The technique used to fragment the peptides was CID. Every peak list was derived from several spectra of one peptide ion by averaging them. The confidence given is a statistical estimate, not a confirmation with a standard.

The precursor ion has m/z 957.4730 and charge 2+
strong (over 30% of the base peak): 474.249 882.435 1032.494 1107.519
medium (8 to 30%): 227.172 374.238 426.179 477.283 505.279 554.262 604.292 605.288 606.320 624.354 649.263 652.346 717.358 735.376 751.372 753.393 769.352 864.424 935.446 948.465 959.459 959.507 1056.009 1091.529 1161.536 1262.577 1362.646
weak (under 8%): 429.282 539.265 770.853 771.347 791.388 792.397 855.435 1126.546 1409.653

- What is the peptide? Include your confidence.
  * LLFMFTEPGSSVMPTEK, confident

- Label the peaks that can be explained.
  227.17 b2
374.24 b3
426.18 internal-FMF
474.25 y4
477.28 a4
505.28 b4
539.27 internal-LFMF
605.29 y5
624.35 a5
652.35 b5
735.38 b6-H2O
753.39 b6
770.85 y14++
771.35 y14++ isotope
791.39 y7
792.40 y7 isotope
864.42 b7-H2O
882.44 b7
935.45 y9
948.47 precursor-H2O++
1032.49 y10
1161.54 y11
1262.58 y12
1409.65 y13

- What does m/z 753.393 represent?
  The identity of the m/z 753.393 peak is b6: the first 6 residues (LLFMFT), charge 1+.

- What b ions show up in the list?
  b2, b3, b4, b5, b6 and b7.

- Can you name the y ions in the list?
  y4, y5, y7, y9, y10, y11, y12, y13 and y14.